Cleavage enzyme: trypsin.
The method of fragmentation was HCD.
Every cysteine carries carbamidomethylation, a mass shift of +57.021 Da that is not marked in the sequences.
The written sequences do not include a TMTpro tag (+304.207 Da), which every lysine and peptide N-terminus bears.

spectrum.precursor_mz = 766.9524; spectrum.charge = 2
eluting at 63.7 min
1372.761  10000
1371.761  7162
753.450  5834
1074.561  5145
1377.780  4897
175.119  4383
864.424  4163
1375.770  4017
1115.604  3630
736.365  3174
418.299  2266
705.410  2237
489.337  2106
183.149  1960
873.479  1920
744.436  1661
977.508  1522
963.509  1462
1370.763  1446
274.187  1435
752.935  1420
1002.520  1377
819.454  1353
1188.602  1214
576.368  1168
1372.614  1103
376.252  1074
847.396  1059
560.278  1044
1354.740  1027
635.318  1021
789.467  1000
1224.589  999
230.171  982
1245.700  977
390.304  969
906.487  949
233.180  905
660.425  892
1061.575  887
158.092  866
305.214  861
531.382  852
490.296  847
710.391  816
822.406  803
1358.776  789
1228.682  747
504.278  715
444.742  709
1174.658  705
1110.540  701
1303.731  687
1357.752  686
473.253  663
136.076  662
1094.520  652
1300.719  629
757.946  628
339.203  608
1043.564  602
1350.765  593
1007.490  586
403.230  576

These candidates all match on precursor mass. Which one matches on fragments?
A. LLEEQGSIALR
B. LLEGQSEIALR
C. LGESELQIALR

A

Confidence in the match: confident, 99%
Ion assignments:
ion	m/z
y1-NH3+	158.092
y1+	175.119
tag ion	305.214
a1+	390.304
b1+	418.299
b2+	531.382
b3+	660.425
y7+	744.436
prec-H2O++	757.946
b4+	789.467
y8+	873.479
y9+	1002.520
b7-H2O+	1043.564
b7+	1061.575
y10+	1115.604
b8+	1174.658
b9-NH3+	1228.682
b9+	1245.700
b10+	1358.776